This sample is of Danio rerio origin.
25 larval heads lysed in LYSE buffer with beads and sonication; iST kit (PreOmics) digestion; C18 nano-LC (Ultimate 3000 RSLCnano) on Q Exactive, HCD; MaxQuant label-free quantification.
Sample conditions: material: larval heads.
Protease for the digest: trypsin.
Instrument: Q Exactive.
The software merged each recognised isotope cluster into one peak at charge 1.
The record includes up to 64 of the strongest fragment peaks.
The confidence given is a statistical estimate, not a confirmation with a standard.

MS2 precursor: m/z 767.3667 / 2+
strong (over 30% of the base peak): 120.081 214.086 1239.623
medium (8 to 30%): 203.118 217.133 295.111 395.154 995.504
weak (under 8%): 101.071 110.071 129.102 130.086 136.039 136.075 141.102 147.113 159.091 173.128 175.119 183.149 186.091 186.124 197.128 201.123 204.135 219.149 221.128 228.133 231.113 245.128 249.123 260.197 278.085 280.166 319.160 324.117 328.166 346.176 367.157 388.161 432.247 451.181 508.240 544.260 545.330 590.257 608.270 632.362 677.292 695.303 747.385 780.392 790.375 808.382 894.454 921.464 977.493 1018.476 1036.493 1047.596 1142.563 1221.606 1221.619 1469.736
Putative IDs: {"FM[Oxidation]PFTFDSILDGK": "99%"}
Molecular formula: C72H104N14O21S
Calculated mass: 1532.7221 Da
Error: -2.1 ppm
Cleavages seen: 11 of 12
Species: Danio rerio
Observed mass: 1532.719 Da
Explained peaks: 147.113 (y1), 204.135 (y2), 319.160 (y3), 432.247 (y4), 545.330 (y5), 632.362 (y6), 747.385 (y7), 894.454 (y8), 995.504 (y9), 1142.563 (y10), 1239.623 (y11), 295.111 (b2), 129.102 (y1-H2O), 130.086 (y1-NH3), 186.124 (y2-H2O), 977.493 (y9-H2O), 1221.619 (y11-H2O), 231.113 (b2-CH4SO), 328.166 (b3-CH4SO), 173.128 (int SI-CO), 201.123 (int SI), 217.133 (int PF-CO), 221.128 (int FT-CO), 245.128 (int PF), 249.123 (int FT), 346.176 (int PFT), 451.181 (int TFDS), 608.270 (int PFTFD), 695.303 (int PFTFDS), 120.081 (immonium F)